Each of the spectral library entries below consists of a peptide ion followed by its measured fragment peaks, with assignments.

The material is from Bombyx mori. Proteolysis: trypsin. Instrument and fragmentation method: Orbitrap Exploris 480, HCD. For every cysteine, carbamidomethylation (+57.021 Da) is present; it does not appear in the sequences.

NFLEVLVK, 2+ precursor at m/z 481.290
102.055	3	imm E
110.072	2	?
116.071	2	?
120.081	86	imm F
128.107	4	?
129.103	25	y1-H2O
130.051	2	?
130.066	15	?
130.086	24	y1-NH3
136.076	25	?
143.082	2	?
147.113	47	y1
159.092	4	?
162.092	4	?
172.076	4	?
175.087	18	?
175.118	6	?
183.151	2	?
185.166	6	internal-VL-CO
189.103	3	?
199.088	2	?
200.071	4	?
201.124	3	internal-EV-CO
213.161	9	internal-VL
215.140	4	internal-LE-CO
216.114	2	?
217.098	24	?
228.172	3	y2-H2O
229.118	9	internal-EV
231.114	2	?
233.129	3	?
233.166	12	internal-FL-CO
234.124	100	a2
234.172	2	?
235.131	8	?
241.097	2	?
243.135	18	internal-LE
245.093	8	b2-NH3
246.182	28	y2
249.160	11	?
259.109	9	?
261.123	2	?
261.160	10	internal-FL
262.120	16	b2
271.145	16	?
274.189	3	?
277.119	5	?
287.104	3	?
294.181	2	?
299.140	3	?
310.177	5	?
312.229	3	internal-VLV
313.156	11	?
316.166	5	?
324.192	5	internal-LEV-H2O
330.182	3	?
333.194	4	?
341.151	11	?
342.203	45	internal-LEV
357.192	2	b3-H2O
358.179	2	b3-NH3
359.266	19	y3
372.193	2	internal-FLE-H2O
374.249	3	?
375.200	7	b3
390.204	3	internal-FLE
400.186	3	?
413.278	2	?
418.198	2	?
423.263	4	?
427.292	6	?
428.183	2	?
429.258	4	?
434.243	2	?
441.274	6	internal-EVLV
455.289	15	internal-LEVL
458.335	22	y4
464.264	17	?
470.193	4	?
489.272	2	internal-FLEV
499.262	3	?
503.285	2	?
526.361	2	?
527.257	3	?
544.283	2	?
545.271	5	?
554.358	3	?
569.261	8	?
569.368	9	y5-H2O
587.378	46	y5
640.345	3	?
658.368	2	?
675.381	3	?
682.339	6	?
683.407	2	?
684.419	6	?
700.463	51	y6
702.442	2	?
847.529	7	y7
857.512	11	?
P(correct): 99%

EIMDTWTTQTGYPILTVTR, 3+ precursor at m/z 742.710
155.082	3	?
158.093	3	y1-NH3
159.077	3	internal-TG
159.092	15	imm W
169.098	3	?
169.134	2	?
173.129	3	internal-TV-CO
175.090	13	?
175.119	22	y1
177.103	5	?
183.150	25	internal-PI-CO
185.092	3	?
185.165	3	?
187.144	3	?
193.098	4	?
197.129	12	?
199.181	2	?
201.124	4	internal-TV
203.085	9	?
211.145	14	internal-PI
212.104	7	internal-TQ-H2O
215.139	36	a2
217.082	5	internal-DT
217.135	3	?
219.080	4	internal-MD-CO
225.124	4	b2-H2O
230.114	7	internal-TQ
243.134	11	b2
244.166	5	?
245.130	2	?
247.076	7	internal-MD
259.140	3	y2-NH3
260.107	10	?
260.140	4	internal-TW-CO
260.197	2	?
272.175	2	?
276.103	3	?
276.167	3	y2
288.135	5	internal-TW
313.151	2	internal-TTQ-H2O
324.229	4	internal-PIL
325.188	2	?
330.111	3	internal-MDT-H2O
331.164	2	internal-TTQ
348.122	6	internal-MDT
356.163	4	b3-H2O
371.174	2	?
375.237	4	y3
379.181	3	?
383.230	3	?
385.152	2	?
400.257	18	y7++
425.277	3	internal-PILT
428.267	3	?
471.193	3	b4-H2O
476.284	17	y4
528.804	3	?
553.304	2	?
560.803	3	?
572.240	8	b5-H2O
589.369	34	y5
590.251	4	b5
660.396	3	?
702.456	12	y6
710.389	2	?
724.383	2	?
725.367	3	?
740.304	4	?
758.321	3	b6-H2O
776.333	2	b6
782.497	3	?
799.507	100	y7
832.781	11	?
833.111	22	?
833.763	6	?
843.419	2	?
847.427	2	?
848.779	7	?
854.115	7	?
854.440	13	?
859.356	3	?
870.483	3	?
900.802	5	?
901.141	11	?
917.143	5	?
922.472	6	?
962.575	8	y8
991.545	3	?
1019.594	21	y9
1021.573	2	?
1023.519	2	?
1035.532	3	?
1120.641	16	y10
1184.565	3	?
1185.575	3	?
1230.645	2	?
1231.657	3	?
1248.715	4	?
1249.694	2	?
1349.736	3	y12
P(correct): 99%

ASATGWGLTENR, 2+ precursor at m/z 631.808
132.081	3	?
136.076	13	?
141.066	10	b2-H2O
143.118	4	?
145.097	7	internal-AT-CO
147.113	10	?
155.082	4	internal-AT-H2O
158.094	6	y1-NH3
159.077	21	b2
159.093	26	imm W
167.081	8	?
170.092	5	?
173.092	9	internal-AT
175.119	22	y1
183.077	3	?
184.109	2	?
187.088	3	?
197.105	12	?
198.088	3	?
212.103	35	b3-H2O
214.133	3	?
216.117	4	?
218.098	3	?
224.105	3	?
225.099	5	?
228.136	2	?
230.113	7	b3
242.114	6	internal-SAT-H2O
244.110	7	internal-GW
260.126	4	internal-SAT
272.137	5	y2-NH3
273.056	2	?
281.126	5	?
285.157	3	?
286.138	3	?
289.163	19	y2
292.129	5	?
296.171	2	?
299.136	8	?
300.135	3	?
301.128	4	internal-GWG
313.153	4	b4-H2O
325.154	3	?
331.162	5	b4
333.194	2	?
341.220	4	?
343.165	2	?
345.154	3	internal-TGW
352.160	4	?
370.173	6	b5-H2O
377.212	3	?
388.189	5	?
402.180	2	internal-TGWG
418.206	7	y3
429.710	3	y7-NH3++
442.245	3	?
465.210	2	?
482.237	5	?
485.212	4	?
487.267	11	?
500.228	3	?
502.221	3	?
508.248	2	y9-H2O++
519.253	26	y4
528.256	3	?
546.270	3	a6
556.267	4	?
574.262	2	b6
595.323	9	?
598.300	3	?
614.334	3	?
615.316	4	y5-NH3
623.339	6	?
669.369	4	?
671.346	3	y6-H2O
672.336	5	y6-NH3
689.359	100	y6
708.400	3	?
775.358	2	?
782.459	4	?
794.422	2	?
822.451	9	?
858.414	2	y7-NH3
869.482	2	?
875.439	36	y7
890.391	3	?
915.434	4	y8-NH3
926.508	6	?
932.460	66	y8
951.489	8	?
1015.499	3	y9-H2O
1016.489	3	y9-NH3
1017.453	3	?
1033.510	29	y9
1038.554	4	?
1050.563	8	?
1061.577	6	?
1062.552	2	?
1089.576	4	?
1104.549	8	y10
P(correct): 99%

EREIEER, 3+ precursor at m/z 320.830
101.072	8	?
102.055	39	a1
104.053	8	?
110.072	100	?
110.081	6	?
112.087	14	imm R-NH3
113.071	6	?
115.087	9	?
116.070	21	?
120.081	41	?
127.087	4	?
128.107	5	?
129.066	7	?
129.103	59	?
130.050	10	?
130.087	31	?
136.076	41	?
143.082	15	?
145.097	4	?
147.113	34	?
155.083	5	?
158.093	22	y1-NH3
166.062	12	?
167.617	8	?
171.077	5	?
175.119	69	y1
175.138	4	?
183.077	4	?
185.100	9	?
191.085	5	?
197.129	11	?
199.096	8	b3-H2O++
204.135	8	?
206.092	24	?
207.114	9	?
209.103	5	?
211.111	5	?
215.140	7	?
223.156	8	?
226.120	4	?
229.130	5	?
232.635	12	?
234.122	5	?
239.114	12	?
241.641	7	?
243.137	4	?
244.165	7	?
248.160	4	?
250.645	4	?
251.116	4	?
251.149	12	?
258.841	4	?
262.153	4	?
263.654	23	?
267.110	15	?
267.657	5	?
268.141	21	b2-H2O
269.126	10	b2-NH3
272.173	5	?
280.139	8	?
286.152	23	b2
289.161	4	?
302.143	62	?
303.988	5	?
304.162	49	y2
305.893	4	?
311.684	13	?
322.686	11	?
336.684	10	?
345.838	5	?
346.170	14	?
348.172	4	?
362.200	5	?
365.193	4	?
369.188	13	?
380.195	10	?
380.713	4	?
387.200	8	a3
396.201	21	?
397.184	22	b3-H2O
404.192	5	?
405.191	5	?
414.209	20	?
415.195	56	b3
433.205	28	y3
441.224	8	?
464.265	6	?
482.275	5	?
487.297	4	?
492.243	6	?
500.285	4	a4
503.294	14	?
504.288	4	?
510.265	5	b4-H2O
526.296	8	?
528.283	6	b4
535.302	6	?
542.276	4	?
556.271	5	?
656.313	5	?
P(correct): 95%

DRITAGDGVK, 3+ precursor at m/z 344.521
110.072	24	?
112.087	5	imm R-NH3
115.087	6	?
116.071	4	?
120.081	13	?
126.055	37	?
127.051	5	?
128.107	6	?
129.067	6	?
129.103	77	y1-H2O
130.051	4	?
130.087	58	y1-NH3
133.986	5	?
136.076	27	?
141.103	4	?
144.066	24	?
147.113	100	y1
153.066	16	?
157.098	5	?
157.134	29	?
158.093	10	?
171.077	17	?
171.150	14	?
173.056	6	?
173.129	5	?
175.120	33	?
181.061	6	?
183.113	4	?
185.129	4	?
185.166	6	?
189.088	5	?
197.128	11	?
204.135	12	?
215.138	7	?
219.077	20	?
220.635	4	?
221.129	6	?
225.124	4	?
226.119	4	?
230.079	7	internal-GDG
231.099	4	?
232.142	4	?
234.633	8	b4-H2O++
236.103	9	?
237.089	4	?
240.135	13	?
243.133	9	?
243.638	4	b4++
244.167	5	?
246.181	4	y2
247.072	7	?
255.109	22	b2-NH3
256.156	5	?
258.145	44	?
264.099	13	?
265.083	5	?
272.137	39	b2
272.172	5	?
276.156	30	?
282.109	16	?
283.140	8	?
288.203	7	?
295.153	11	?
300.119	8	?
301.152	5	?
303.205	19	y3
304.166	9	?
310.105	4	?
313.188	12	?
332.159	4	?
335.188	9	?
350.173	10	?
353.226	4	?
357.225	9	a3
372.190	4	?
385.220	18	b3
388.199	5	?
389.242	29	?
405.208	6	?
407.745	5	?
418.224	8	?
442.245	5	?
458.270	4	a4
468.259	21	b4-H2O
475.252	27	y5
486.269	16	b4
491.284	12	?
499.292	4	?
500.274	19	?
501.262	5	?
503.264	12	?
504.274	4	?
513.282	4	?
529.313	5	?
531.292	6	?
546.290	19	y6
558.292	4	?
574.313	6	?
575.303	5	?
590.342	6	?
P(correct): 99%